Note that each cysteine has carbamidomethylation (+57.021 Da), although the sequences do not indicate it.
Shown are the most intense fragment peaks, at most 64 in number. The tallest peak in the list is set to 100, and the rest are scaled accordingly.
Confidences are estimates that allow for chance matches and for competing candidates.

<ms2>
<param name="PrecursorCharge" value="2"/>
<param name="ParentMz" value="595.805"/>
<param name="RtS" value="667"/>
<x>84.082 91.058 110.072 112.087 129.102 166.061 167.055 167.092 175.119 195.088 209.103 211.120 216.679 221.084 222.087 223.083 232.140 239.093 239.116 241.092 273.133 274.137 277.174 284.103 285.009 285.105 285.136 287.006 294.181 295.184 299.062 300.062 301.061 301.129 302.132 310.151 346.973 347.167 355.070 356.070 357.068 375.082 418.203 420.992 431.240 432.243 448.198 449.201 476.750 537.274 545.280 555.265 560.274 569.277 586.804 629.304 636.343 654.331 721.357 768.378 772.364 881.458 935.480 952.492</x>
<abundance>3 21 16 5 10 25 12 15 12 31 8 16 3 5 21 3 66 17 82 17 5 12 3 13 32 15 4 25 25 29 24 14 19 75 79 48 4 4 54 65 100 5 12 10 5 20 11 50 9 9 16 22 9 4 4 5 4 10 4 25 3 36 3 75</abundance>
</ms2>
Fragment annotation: 175.119 y1; 232.140 y2; 347.167 y3; 418.203 y4; 555.265 y5; 654.331 y6; 768.378 y7; 881.458 y8; 952.492 y9; 476.750 y9²⁺; 545.280 y10²⁺; 239.116 b2; 310.151 b3; 537.274 b5; 636.343 b6; 935.480 y9-NH3; 211.120 a2; 586.804 precursor-H2O²⁺; 110.072 Imm-H; 112.087 Imm-R-NH3
Assignment: THALNVHADGR
Reliability: confident, 99%
Protein's organism: Frankia alni | Neutral mass: 1189.595 Da

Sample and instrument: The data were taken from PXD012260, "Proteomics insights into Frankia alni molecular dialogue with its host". Species sampled: Frankia alni ACN14a. Sample details: strain: ACN14a. Digestion protease: trypsin. Which instrument? Q Exactive.